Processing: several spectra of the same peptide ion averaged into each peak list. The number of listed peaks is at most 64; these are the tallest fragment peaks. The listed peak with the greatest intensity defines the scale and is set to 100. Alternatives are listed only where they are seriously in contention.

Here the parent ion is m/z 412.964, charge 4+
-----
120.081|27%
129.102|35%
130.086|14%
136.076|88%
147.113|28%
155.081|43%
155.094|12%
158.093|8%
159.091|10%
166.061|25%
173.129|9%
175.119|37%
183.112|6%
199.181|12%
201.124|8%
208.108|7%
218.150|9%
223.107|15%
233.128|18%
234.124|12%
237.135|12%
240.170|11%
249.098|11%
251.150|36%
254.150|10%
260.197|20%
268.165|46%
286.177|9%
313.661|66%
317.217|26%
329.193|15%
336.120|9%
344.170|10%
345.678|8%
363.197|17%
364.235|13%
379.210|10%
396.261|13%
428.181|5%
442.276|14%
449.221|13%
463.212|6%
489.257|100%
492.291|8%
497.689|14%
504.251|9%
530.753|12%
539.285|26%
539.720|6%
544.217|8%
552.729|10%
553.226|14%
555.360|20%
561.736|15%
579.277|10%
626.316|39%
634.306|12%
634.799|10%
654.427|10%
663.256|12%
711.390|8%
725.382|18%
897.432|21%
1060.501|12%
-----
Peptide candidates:
1) LIHQPYGDVHGAWR | very strong
Calculated mass: 1647.8270 Da; Matched intensity: 49%; Bonds covered: 8 of 13
What each peak is:
136.076: immonium Y
158.093: y1-NH3
159.091: immonium W
175.119: y1
199.181: a2
208.108: y3-NH3++
237.135: internal VH
251.150: internal IH
313.661: y5++
336.120: internal YGD
344.170: y2-NH3
363.197: y6++
364.235: b3
379.210: internal IHQ
449.221: y8++
489.257: y4
492.291: b4
530.753: y9++
579.277: y10++
626.316: y5
634.306: y11-H2O++
634.799: y11-NH3++
725.382: y6
897.432: y8
1060.501: y9

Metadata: Sample from Escherichia coli. Fragmented by HCD.